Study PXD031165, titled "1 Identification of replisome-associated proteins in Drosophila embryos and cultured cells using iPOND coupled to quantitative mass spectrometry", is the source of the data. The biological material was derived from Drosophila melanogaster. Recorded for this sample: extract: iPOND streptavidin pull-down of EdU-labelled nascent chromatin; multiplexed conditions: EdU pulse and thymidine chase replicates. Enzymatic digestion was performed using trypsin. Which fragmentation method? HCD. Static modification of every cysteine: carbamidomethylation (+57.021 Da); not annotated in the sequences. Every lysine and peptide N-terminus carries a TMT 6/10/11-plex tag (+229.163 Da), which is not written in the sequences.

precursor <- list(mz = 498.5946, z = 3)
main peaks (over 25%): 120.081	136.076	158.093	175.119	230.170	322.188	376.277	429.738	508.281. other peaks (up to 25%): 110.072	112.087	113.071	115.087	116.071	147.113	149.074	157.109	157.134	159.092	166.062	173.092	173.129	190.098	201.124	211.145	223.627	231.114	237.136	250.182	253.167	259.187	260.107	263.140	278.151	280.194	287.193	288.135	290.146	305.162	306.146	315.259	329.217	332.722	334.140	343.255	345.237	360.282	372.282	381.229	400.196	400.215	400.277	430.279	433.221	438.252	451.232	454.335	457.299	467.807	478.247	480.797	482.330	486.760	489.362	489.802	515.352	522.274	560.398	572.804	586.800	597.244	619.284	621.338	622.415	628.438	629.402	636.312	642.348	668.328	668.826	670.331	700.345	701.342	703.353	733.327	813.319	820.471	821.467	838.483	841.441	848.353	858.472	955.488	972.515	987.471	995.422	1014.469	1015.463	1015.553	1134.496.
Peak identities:
ion	m/z
y1+ +R	175.119
y2+ +F	322.188
y3+ +E	451.232
y4+ +A	522.274
y5+ +N	636.312
y6+ +D(-18.01)	733.327
y7+ +D	848.353
y8+ +F	995.422
b1+ +L	343.255
b2++ +R	250.182
b4++ +FD	381.229
b5+ +D(-18.01)	858.472
b5++	429.738
b6+ +N	972.515
b6++	486.760
b8++ +AE	586.800
y1-H2O+	157.109
y1-NH3+	158.093
y2-NH3+	305.162
y3-H2O+	433.221
y5-NH3+	619.284
y9-NH3+	1134.496
b2-NH3+	482.330
b3-NH3+	629.402
b5-NH3+	841.441
b6-NH3+	955.488
b6-NH3++	478.247
a1+	315.259
immonium R-NH3	112.087
immonium F	120.081
intact tag	230.170
Putative peptide: LRFDD(-18.01)NAEFR
Confidence in the match: 0.90
Other candidates: -
Modifications: dehydration on D5 | Chemical formula: C64[13C]4H101N18[15N]O19 | Precursor error: -0.4 ppm | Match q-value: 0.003 | Measured neutral mass: 1492.762 Da | Residues whose order the peaks leave open: none